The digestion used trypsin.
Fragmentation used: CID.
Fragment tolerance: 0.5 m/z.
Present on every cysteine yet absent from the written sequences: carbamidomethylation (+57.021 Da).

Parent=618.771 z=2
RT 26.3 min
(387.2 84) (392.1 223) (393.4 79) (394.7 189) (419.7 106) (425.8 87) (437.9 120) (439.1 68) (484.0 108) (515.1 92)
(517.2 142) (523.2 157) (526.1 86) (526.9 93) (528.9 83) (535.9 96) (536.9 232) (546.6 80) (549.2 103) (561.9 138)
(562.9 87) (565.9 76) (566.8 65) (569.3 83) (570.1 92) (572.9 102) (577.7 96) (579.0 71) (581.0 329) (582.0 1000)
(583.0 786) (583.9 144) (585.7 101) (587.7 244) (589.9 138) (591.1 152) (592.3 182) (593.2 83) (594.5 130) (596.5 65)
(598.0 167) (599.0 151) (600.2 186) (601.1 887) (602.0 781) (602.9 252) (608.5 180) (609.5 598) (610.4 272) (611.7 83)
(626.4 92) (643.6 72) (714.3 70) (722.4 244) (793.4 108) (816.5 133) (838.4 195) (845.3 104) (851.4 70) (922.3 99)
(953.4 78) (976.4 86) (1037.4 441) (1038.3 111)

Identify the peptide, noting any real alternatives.
AQDAEQAMMNK - 99%

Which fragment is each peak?
392.1 → y3
515.1 → b5
523.2 → y4
609.5 → precursor-H2O++
714.3 → b7
722.4 → y6
845.3 → b8
851.4 → y7
922.3 → y8
976.4 → b9
1037.4 → y9
1038.3 → y9 M+1

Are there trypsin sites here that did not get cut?
No.